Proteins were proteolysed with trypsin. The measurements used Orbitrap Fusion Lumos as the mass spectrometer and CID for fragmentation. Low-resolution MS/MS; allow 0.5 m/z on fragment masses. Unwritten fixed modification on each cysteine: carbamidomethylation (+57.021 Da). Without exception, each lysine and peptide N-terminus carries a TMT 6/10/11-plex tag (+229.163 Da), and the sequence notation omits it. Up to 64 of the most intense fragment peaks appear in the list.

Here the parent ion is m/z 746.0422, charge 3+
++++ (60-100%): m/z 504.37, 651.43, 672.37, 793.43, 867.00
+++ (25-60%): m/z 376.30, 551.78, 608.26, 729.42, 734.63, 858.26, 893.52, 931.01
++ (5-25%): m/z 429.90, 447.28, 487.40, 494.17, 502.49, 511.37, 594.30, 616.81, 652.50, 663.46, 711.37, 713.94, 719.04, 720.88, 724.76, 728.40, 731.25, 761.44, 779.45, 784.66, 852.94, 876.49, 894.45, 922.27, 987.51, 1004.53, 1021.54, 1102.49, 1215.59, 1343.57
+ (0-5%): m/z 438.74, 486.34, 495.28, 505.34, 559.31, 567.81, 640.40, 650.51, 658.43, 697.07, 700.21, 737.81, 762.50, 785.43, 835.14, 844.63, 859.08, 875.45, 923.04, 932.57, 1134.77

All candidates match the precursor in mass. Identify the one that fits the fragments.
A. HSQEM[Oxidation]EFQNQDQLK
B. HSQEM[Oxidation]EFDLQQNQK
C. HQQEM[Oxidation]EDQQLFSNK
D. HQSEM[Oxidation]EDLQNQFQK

Option D, HQSEM[Oxidation]EDLQNQFQK. For the b and y ions, the match counts are 12 for A, 13 for B, 5 for C and 26 for D.

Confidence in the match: very strong, 99%
Fragment annotation: 376.30 is y1; 429.90 is b5^2+; 447.28 is y5^2+; 486.34 is y2-H2O; 487.40 is y2-NH3; 504.37 is y2; 505.34 is y2 iso1; 511.37 is y6^2+; 551.78 is b7^2+; 567.81 is y7^2+; 608.26 is b8^2+; 616.81 is y8-NH3^2+ or y8-H2O^2+; 651.43 is y3; 652.50 is y3 iso1; 663.46 is b9-H2O^2+; 672.37 is b9^2+; 711.37 is b4; 729.42 is b10^2+; 761.44 is y4-H2O; 779.45 is y4; 784.66 is b11-H2O^2+; 793.43 is b11^2+; 867.00 is b12^2+; 875.45 is y5-H2O; 876.49 is y5-NH3; 893.52 is y5; 894.45 is y5 iso1; 931.01 is b13^2+; 987.51 is b6; 1004.53 is y6-NH3; 1021.54 is y6; 1102.49 is b7; 1134.77 is y7; 1215.59 is b8; 1343.57 is b9